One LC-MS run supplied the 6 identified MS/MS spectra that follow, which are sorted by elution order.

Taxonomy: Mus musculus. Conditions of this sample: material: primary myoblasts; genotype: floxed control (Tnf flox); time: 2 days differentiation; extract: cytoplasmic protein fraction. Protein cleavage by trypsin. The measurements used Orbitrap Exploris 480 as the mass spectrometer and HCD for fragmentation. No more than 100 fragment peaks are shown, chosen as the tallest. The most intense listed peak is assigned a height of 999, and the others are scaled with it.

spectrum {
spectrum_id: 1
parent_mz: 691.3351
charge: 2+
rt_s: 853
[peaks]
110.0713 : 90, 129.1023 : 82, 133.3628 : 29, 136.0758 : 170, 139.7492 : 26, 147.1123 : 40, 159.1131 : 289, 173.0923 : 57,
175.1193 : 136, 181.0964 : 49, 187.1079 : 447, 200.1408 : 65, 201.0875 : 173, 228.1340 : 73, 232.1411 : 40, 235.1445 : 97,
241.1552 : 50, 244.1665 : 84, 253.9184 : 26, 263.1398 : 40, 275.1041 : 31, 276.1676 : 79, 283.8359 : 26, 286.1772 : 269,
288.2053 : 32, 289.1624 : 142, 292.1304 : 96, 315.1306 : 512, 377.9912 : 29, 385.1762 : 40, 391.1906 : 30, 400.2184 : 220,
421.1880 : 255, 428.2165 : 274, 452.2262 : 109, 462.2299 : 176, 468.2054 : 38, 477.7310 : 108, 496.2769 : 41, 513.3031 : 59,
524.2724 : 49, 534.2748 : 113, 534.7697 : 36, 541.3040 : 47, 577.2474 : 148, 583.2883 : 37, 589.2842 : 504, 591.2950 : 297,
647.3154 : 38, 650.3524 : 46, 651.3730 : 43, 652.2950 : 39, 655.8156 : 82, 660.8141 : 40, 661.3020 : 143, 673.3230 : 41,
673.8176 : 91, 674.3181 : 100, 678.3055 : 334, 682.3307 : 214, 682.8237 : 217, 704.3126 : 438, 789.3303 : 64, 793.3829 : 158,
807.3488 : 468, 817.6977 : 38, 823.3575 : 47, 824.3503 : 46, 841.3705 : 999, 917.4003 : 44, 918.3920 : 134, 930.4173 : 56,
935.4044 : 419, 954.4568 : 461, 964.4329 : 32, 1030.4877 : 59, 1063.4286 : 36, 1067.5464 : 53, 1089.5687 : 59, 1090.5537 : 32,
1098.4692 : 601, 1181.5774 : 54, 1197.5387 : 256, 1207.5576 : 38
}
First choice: AENLLHDHYGGR - 0.99
PTMs: none | Backbone bonds with an ion: 11 of 11 | Residues the ladder does not order: none
Matched peaks: 841.3705 is y7, 315.1306 is b3, 589.2842 is y5, 954.4568 is y8, 704.3126 is y6, 591.2950 is y10++, 428.2165 is b4, 421.1880 is y7++, 400.2184 is a4, 682.8237 is p-NH3++, 682.3307 is p-H2O++, 201.0875 is b2, 136.0758 is imm Y, 793.3829 is b7, 289.1624 is y3, 175.1193 is y1, 534.2748 is y9++, 452.2262 is y4, 477.7310 is y8++, 110.0713 is imm H, 655.8156 is y11++, 228.1340 is internal-NL, 200.1408 is internal-NL-CO, 513.3031 is a5, 173.0923 is a2, 1181.5774 is y10, 1067.5464 is y9, 524.2724 is b5-NH3, 541.3040 is b5, 823.3575 is y7-H2O, 824.3503 is y7-NH3, 232.1411 is y2, 1207.5576 is b11

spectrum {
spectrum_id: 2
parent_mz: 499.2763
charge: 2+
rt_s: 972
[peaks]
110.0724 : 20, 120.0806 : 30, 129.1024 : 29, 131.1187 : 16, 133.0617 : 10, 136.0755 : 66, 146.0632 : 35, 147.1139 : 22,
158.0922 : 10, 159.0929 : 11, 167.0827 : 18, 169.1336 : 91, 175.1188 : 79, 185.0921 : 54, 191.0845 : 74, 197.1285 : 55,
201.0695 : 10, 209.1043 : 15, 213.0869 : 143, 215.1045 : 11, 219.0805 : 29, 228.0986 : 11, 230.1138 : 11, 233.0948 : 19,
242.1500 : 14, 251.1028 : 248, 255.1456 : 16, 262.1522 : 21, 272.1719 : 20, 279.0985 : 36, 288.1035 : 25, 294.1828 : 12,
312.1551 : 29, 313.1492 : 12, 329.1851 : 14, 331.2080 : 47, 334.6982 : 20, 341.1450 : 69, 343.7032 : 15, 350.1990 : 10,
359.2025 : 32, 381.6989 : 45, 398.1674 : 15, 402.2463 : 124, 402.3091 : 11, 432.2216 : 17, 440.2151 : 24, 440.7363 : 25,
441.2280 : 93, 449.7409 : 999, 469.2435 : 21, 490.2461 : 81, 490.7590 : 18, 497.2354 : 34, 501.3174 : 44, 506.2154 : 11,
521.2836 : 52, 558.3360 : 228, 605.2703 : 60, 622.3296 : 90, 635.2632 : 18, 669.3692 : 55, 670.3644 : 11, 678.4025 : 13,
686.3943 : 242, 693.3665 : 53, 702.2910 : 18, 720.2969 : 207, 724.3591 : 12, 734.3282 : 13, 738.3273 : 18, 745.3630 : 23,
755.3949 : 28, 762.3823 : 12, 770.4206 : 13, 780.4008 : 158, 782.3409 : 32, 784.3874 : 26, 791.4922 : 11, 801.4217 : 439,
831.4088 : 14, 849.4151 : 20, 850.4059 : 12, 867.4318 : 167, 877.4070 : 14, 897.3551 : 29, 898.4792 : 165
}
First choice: VPDQGVAGVR - 0.99
PTMs: none | Backbone bonds with an ion: 9 of 9 | Residues the ladder does not order: none
Matched peaks: 449.7409 is y9++, 801.4217 is y8, 686.3943 is y7, 558.3360 is y6, 898.4792 is y9, 213.0869 is internal-PD, 402.2463 is y4, 441.2280 is y9-NH3++, 169.1336 is a2, 175.1188 is y1, 341.1450 is internal-PDQ, 197.1285 is b2, 669.3692 is y7-NH3, 185.0921 is internal-PD-CO, 331.2080 is y3, 501.3174 is y5, 497.2354 is b5, 312.1551 is b3, 784.3874 is y8-NH3, 440.7363 is y9-H2O++, 440.2151 is b4, 469.2435 is a5, 490.7590 is p-NH3++, 343.7032 is y7++, 398.1674 is internal-PDQG, 724.3591 is b8, 158.0922 is y1-NH3
Probable co-eluting peptide: DYDDMSPR/2 at m/z 499.70, with 272.1719 is y2, 279.0985 is b2, 359.2025 is y3, 490.2461 is y4, 605.2703 is y5, 720.2969 is y6

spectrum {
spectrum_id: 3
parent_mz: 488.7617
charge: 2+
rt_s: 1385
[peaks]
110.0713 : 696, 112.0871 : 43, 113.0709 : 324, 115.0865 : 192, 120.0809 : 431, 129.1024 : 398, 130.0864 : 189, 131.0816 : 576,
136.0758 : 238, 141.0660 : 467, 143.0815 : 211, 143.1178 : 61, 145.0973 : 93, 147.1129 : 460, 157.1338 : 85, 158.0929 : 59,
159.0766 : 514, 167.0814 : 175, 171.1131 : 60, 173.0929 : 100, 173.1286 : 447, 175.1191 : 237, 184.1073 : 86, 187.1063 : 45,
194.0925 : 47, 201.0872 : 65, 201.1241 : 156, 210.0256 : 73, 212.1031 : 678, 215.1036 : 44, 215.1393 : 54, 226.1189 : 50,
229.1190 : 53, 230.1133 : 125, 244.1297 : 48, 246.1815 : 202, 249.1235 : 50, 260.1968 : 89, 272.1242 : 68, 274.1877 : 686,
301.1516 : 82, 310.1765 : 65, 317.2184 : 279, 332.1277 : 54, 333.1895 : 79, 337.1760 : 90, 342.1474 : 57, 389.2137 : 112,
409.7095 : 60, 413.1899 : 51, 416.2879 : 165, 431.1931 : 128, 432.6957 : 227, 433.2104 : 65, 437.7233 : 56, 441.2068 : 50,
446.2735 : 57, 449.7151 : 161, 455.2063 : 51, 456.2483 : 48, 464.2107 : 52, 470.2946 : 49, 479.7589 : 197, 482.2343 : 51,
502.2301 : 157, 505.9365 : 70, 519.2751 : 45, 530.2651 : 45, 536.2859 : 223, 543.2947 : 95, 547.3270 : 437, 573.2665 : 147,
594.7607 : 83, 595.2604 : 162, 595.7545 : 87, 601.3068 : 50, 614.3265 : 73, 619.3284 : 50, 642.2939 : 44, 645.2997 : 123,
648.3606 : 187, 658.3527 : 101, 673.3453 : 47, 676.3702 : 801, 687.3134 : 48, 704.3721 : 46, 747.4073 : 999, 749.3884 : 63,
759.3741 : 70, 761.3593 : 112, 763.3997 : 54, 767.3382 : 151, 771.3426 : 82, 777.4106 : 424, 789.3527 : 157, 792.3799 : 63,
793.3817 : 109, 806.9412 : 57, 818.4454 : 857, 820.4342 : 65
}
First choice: GTAAEMVAVK - 0.99
PTMs: none | Backbone bonds with an ion: 8 of 9 | Residues the ladder does not order: G1-T2
Matched peaks: 747.4073 is y7, 818.4454 is y8, 676.3702 is y6, 212.1031 is b3-H2O, 131.0816 is a2, 159.0766 is b2, 141.0660 is b2-H2O, 147.1129 is y1, 547.3270 is y5, 129.1024 is y1-H2O, 317.2184 is y3, 143.0815 is internal-AA, 246.1815 is y2, 479.7589 is p-H2O++, 115.0865 is internal-AA-CO, 130.0864 is y1-NH3, 416.2879 is y4, 431.1931 is internal-AEMV, 230.1133 is b3, 173.0929 is internal-TA, 145.0973 is internal-TA-CO, 301.1516 is b4, 272.1242 is internal-AAE, 201.0872 is internal-AE, 143.1178 is internal-VA-CO, 171.1131 is internal-VA, 332.1277 is internal-AEM, 226.1189 is internal-TAA-H2O, 244.1297 is internal-TAA, 642.2939 is b7-H2O
Probable co-eluting peptide: FERPDGSHFDVR/3 at m/z 487.90, with 175.1191 is y1, 274.1877 is y2, 389.2137 is y3, 536.2859 is y4, 645.2997 is b5, 673.3453 is y5, 789.3527 is b7

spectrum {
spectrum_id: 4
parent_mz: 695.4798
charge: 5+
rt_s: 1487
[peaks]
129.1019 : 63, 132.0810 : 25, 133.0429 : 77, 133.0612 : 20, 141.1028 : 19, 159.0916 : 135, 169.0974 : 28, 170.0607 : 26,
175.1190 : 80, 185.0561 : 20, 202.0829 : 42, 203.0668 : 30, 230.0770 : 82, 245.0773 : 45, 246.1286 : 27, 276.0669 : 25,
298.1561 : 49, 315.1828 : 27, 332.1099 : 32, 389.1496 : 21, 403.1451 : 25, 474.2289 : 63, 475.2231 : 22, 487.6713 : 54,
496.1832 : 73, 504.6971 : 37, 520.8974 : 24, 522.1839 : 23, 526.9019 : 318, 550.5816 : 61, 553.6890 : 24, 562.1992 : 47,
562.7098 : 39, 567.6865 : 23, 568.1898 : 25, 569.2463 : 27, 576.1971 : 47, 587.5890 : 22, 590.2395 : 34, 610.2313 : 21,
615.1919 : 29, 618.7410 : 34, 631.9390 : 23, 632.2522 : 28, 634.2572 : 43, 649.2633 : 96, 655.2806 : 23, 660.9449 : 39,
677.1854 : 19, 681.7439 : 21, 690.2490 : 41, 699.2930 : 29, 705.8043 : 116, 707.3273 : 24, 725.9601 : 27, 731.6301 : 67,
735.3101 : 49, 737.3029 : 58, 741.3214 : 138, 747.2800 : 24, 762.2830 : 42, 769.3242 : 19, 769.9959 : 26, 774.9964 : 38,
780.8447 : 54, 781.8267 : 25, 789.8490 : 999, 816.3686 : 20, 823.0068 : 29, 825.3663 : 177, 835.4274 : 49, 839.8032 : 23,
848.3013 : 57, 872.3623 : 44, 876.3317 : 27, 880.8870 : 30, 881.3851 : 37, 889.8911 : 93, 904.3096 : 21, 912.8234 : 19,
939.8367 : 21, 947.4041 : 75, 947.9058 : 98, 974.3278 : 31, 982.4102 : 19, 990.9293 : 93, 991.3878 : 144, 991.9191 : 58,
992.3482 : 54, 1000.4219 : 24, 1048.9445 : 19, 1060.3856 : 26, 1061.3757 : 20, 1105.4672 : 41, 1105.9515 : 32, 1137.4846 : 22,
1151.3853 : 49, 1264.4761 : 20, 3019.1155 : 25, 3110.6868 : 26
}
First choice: WKC(+57.02)DGDNDC(+57.02)LDNSDEAPALC(+57.02)HQHTC(+57.02)PSDR - 0.99
PTMs: carbamidomethylation on C3, carbamidomethylation on C9, carbamidomethylation on C20 and carbamidomethylation on C25 | Backbone bonds with an ion: 23 of 28 | Residues the ladder does not order: W1-K2, C3-D4, G5-D6, P26-D28
Matched peaks: 789.8490 is y13++, 526.9019 is y13+++, 825.3663 is y14++, 741.3214 is y12++, 159.0916 is imm W, 705.8043 is y11++, 947.9058 is y16++ isotope, 649.2633 is y10++, 990.9293 is y17++, 889.8911 is y15++, 230.0770 is internal-DN, 175.1190 is y1, 133.0429 is imm C(cam), 947.4041 is y16++, 496.1832 is b8++, 474.2289 is y4, 550.5816 is y14+++, 737.3029 is y19+++, 848.3013 is b14++, 487.6713 is b8-NH3++, 780.8447 is y13-H2O++, 735.3101 is y6, 298.1561 is b2-NH3, 1151.3853 is b9, 576.1971 is b9++, 245.0773 is internal-DE, 872.3623 is y7, 634.2572 is y5, 202.0829 is internal-NS, 762.2830 is b6, 690.2490 is b11++, 1105.4672 is y19++, 660.9449 is y17+++, 774.9964 is y20+++, 881.3851 is y15-NH3++, 590.2395 is b4, 332.1099 is internal-SDE, 974.3278 is b8-NH3, 880.8870 is y15-H2O++, 203.0668 is internal-SD, 169.0974 is internal-AP, 315.1828 is b2, 876.3317 is b7, 569.2463 is y9++, 403.1451 is internal-SDEA, 276.0669 is internal-C(+57.02)D, 568.1898 is b9-NH3++ isotope, 707.3273 is internal-PALC(+57.02)HQ, 1000.4219 is y8, 747.2800 is b12++, 567.6865 is b9-NH3++, 631.9390 is y16+++, 839.8032 is b14-NH3++, 1137.4846 is y9, 904.3096 is b15-NH3++, 681.7439 is b11-NH3++, 389.1496 is internal-DC(+57.02)L, 939.8367 is b16-NH3++, 185.0561 is internal-SD-H2O, 816.3686 is y14-H2O++, 1264.4761 is b10, 912.8234 is b15++, 982.4102 is y8-H2O, 141.1028 is internal-AP-CO

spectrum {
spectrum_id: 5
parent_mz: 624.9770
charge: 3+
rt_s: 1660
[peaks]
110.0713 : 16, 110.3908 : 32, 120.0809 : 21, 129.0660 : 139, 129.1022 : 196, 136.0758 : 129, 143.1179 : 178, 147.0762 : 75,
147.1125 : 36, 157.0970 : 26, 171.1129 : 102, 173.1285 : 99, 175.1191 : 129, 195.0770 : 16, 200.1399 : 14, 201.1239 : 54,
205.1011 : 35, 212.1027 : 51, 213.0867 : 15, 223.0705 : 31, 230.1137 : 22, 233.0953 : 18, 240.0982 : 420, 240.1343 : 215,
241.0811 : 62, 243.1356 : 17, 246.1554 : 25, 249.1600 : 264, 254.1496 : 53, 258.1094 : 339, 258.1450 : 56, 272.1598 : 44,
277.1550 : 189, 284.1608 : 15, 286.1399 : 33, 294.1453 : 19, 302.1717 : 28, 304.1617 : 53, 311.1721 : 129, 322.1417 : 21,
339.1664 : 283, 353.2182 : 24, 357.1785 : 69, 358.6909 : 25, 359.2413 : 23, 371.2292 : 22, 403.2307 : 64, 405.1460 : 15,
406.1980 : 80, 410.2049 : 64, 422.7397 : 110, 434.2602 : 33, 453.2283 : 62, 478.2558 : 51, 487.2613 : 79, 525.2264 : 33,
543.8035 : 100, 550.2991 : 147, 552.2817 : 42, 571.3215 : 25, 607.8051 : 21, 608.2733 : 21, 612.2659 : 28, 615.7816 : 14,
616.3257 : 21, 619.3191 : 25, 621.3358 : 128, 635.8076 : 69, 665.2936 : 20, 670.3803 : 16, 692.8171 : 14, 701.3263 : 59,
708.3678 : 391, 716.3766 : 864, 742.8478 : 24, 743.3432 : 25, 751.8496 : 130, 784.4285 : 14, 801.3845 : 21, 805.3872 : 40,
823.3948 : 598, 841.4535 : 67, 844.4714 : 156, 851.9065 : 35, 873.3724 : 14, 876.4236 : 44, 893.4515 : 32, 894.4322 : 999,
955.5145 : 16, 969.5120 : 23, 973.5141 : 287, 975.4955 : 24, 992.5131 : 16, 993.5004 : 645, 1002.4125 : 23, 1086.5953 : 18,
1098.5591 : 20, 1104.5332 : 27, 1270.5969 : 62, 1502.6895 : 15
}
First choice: AVTVTMGDEQGNVHSSLK - 0.90
PTMs: none | Backbone bonds with an ion: 13 of 17 | Residues the ladder does not order: A1-V2, G7-D8, S15-L17
Matched peaks: 129.1022 is y1-H2O, 277.1550 is y5-H2O++, 143.1179 is a2, 751.8496 is y14++, 171.1129 is b2, 635.8076 is y12++, 841.4535 is y8, 1270.5969 is y12, 701.3263 is y13++, 254.1496 is b3-H2O, 272.1598 is b3, 147.1125 is y1, 851.9065 is y16++, 434.2602 is y4, 571.3215 is y5, 743.3432 is y14-NH3++, 353.2182 is b4-H2O, 742.8478 is y14-H2O++, 969.5120 is y9, 371.2292 is b4, 801.3845 is y15++, 1098.5591 is y10, 670.3803 is y6, 110.0713 is imm H, 1502.6895 is y14, 692.8171 is y13-NH3++, 784.4285 is y7
Probable co-eluting peptide: YLEKPMEIAR/2 at m/z 625.34, with 175.1191 is y1, 246.1554 is y2, 359.2413 is y3, 406.1980 is b3, 619.3191 is y5, 716.3766 is y6, 844.4714 is y7, 973.5141 is y8, 1086.5953 is y9

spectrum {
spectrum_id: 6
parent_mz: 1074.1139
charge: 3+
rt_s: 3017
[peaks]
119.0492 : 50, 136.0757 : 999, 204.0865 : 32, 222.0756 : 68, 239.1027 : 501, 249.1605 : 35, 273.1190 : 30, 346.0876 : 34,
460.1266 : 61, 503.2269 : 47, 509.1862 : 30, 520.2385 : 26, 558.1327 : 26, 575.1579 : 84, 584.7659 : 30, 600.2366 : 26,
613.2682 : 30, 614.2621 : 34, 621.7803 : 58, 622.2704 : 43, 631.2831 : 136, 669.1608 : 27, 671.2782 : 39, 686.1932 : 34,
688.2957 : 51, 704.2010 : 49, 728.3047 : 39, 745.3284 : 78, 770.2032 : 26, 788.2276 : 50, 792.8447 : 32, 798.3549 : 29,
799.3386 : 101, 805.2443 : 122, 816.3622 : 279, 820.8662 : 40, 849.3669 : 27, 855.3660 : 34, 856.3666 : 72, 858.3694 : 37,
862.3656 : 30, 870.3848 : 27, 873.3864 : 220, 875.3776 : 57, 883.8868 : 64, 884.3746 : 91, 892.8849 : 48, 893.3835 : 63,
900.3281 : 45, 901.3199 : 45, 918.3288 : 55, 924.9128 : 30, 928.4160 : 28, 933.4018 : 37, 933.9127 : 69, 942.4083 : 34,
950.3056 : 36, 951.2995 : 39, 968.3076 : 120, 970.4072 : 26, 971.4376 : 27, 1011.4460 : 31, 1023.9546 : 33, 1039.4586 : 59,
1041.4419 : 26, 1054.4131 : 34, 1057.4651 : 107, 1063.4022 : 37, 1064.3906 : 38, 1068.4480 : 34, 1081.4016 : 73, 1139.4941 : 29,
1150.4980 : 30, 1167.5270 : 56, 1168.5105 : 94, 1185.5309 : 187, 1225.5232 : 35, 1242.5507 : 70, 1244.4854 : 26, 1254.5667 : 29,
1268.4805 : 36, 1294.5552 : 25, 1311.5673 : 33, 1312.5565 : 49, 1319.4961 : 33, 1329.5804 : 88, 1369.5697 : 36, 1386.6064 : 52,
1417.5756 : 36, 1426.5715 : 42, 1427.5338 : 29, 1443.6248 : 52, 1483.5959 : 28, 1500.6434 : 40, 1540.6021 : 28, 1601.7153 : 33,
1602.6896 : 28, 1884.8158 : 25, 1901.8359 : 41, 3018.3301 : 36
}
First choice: FPSGNQGGAGPSQGSGGGTGGSVYTEDNDDDLYG - 0.90
PTMs: none | Backbone bonds with an ion: 14 of 33 | Residues the ladder does not order: F1-N5, P11-S12, T19-V23, Y24-L32, Y33-G34
Matched peaks: 136.0757 is imm Y, 239.1027 is y2, 816.3622 is b9, 873.3864 is b10, 1185.5309 is b13, 631.2831 is b6, 1057.4651 is b12, 799.3386 is b9-NH3, 1168.5105 is b13-NH3, 1329.5804 is b15, 745.3284 is b8, 856.3666 is b10-NH3, 1242.5507 is b14, 1039.4586 is b12-H2O, 1167.5270 is b13-H2O, 1386.6064 is b16, 1443.6248 is b17, 1312.5565 is b15-NH3, 503.2269 is b5, 1901.8359 is b23, 1500.6434 is b18, 728.3047 is b8-NH3, 671.2782 is b7-NH3, 1369.5697 is b16-NH3, 1225.5232 is b14-NH3, 346.0876 is internal-DDD, 1068.4480 is p-NH3+++, 614.2621 is b6-NH3, 855.3660 is b10-H2O, 1311.5673 is b15-H2O, 1319.4961 is y11, 509.1862 is internal-YTED, 613.2682 is b6-H2O, 273.1190 is internal-SQG, 798.3549 is b9-H2O, 1884.8158 is b23-NH3